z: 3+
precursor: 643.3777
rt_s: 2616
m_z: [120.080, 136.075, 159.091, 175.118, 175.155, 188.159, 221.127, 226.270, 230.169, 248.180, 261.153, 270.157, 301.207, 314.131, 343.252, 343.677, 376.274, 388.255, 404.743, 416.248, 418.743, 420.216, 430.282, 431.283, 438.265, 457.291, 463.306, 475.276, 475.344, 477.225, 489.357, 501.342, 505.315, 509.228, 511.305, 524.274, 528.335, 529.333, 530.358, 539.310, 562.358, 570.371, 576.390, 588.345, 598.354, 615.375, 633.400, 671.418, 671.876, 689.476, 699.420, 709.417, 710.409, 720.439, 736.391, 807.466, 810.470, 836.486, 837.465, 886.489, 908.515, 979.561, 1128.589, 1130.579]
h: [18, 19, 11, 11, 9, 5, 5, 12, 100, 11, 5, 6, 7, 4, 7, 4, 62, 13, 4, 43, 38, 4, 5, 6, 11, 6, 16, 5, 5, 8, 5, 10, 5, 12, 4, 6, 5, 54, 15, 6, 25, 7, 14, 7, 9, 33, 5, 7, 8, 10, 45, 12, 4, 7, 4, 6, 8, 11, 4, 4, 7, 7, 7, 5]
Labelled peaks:
mz,ion
376.274,y1 +K[+229.1629]
463.306,y2 +S
633.400,y4 +AV
720.439,y5 +S
807.466,y6 +S
908.515,y7 +T
979.561,y8 +A
343.252,b1 +[+229.1629]-L
457.291,b2 +N
570.371,b3 +L
699.420,b4 +E
836.486,b5 +H
418.743,b5++
475.276,b6++ +I
230.169,whole tag
Assignment: [+229.1629]-LNLEHIATSSAVSK[+229.1629] (99%)
Molecular formula: C79[13C]8H148N20[15N]2O26
Calculated mass: 1927.1144 Da
Mass error: -1.6 ppm
Intensity explained: 39%
Cleavages seen: 12 of 13
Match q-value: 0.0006
Protein match: Vacuolar protein sorting-associated protein 35 (VPS35, Q96QK1)
Residues: 383-396
Precursor neutral mass: 1927.111 Da

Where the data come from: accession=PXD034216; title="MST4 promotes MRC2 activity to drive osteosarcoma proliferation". The material is from Homo sapiens. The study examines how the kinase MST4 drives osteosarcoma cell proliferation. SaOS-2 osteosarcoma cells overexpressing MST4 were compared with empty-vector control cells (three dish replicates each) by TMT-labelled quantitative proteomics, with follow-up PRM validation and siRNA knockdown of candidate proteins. Sample details: strain: SaOS-2; material: osteosarcoma cells; tmt mix: MST4 overexpression and empty vector control, three replicates each. The digesting enzyme was trypsin. Measured on Orbitrap Fusion (HCD).